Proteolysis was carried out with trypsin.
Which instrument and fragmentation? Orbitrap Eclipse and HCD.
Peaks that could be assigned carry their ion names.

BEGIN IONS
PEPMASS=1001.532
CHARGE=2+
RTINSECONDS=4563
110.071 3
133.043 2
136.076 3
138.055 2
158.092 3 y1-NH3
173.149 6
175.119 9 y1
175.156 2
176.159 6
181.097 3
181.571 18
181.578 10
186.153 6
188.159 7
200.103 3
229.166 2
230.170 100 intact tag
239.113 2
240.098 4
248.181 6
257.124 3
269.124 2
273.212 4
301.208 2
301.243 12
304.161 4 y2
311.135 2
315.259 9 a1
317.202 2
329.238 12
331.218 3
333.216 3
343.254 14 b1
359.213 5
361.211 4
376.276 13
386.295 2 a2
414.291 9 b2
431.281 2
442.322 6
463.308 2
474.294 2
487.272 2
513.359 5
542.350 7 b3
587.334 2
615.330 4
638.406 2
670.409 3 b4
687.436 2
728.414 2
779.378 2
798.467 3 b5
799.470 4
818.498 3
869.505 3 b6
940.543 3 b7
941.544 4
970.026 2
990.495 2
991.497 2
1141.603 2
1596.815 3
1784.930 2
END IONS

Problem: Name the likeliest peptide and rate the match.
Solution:
* (tmt)-LAQQQAALLM(ox)QQEER 0.99

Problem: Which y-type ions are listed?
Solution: y1 and y2.